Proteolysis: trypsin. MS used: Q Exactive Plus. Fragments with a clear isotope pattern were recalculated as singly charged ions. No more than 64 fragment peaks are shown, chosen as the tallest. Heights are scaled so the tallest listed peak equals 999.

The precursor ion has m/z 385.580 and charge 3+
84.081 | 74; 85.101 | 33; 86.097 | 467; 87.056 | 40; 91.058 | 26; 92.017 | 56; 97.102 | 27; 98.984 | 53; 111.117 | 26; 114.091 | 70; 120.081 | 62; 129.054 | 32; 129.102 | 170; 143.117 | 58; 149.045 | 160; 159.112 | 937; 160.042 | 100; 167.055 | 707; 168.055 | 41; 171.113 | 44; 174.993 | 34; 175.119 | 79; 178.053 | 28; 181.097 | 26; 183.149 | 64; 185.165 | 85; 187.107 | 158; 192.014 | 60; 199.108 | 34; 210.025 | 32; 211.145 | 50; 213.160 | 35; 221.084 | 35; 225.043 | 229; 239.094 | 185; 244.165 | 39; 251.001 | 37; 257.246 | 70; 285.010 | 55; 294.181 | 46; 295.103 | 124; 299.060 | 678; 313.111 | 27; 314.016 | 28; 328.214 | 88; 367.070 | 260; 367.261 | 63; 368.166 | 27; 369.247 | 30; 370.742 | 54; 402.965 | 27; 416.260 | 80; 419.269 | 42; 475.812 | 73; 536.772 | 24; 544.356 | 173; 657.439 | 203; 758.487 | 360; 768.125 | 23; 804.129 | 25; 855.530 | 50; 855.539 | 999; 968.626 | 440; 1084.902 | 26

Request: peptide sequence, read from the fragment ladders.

The precursor at m/z 385.580, charge 3+, has a neutral mass of 1153.718 Da.

The y ions, taken from the C-terminus, build up from water plus a proton (19.018):
y1 175.119: +156.101 = R
y3 416.260: +241.141 = a gap that fits L/I + Q (order open)
y4 544.356: +128.096 = K
y5 657.439: +113.083 = L/I
y6 758.487: +101.048 = T
y7 855.539: +97.052 = P
y8 968.626: +113.087 = L/I
Delta mass, final y ion to intact peptide (MH+): 186.10 = a gap that fits S + V (order open)

The steps fix (186.10 Da)LPTLK(241.141 Da)R, where a mass stands for residues that they leave open. Leu and Ile weigh the same, so both are written L.

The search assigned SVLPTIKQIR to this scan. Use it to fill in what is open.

Gap 186.10 -> SV (186.100)
Gap 241.141 -> QI (241.143)
Whole peptide: calculated 1153.718 Da, measured 1153.718.

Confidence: 99%
Ions assigned: 175.12 y1; 416.26 y3; 544.36 y4; 657.44 y5; 758.49 y6; 855.54 y7; 968.63 y8; 187.11 b2; 370.74 y6-18^2; 419.27 y7-18^2; 475.81 y8-18^2; 159.11 a2; 171.11 internal-PT-28; 181.10 internal-PT-18; 183.15 internal-LP-28; 185.17 internal-VL-28; 199.11 internal-PT; 211.15 internal-LP; 213.16 internal-VL; 84.08 K-17 immonium; 86.10 L/I immonium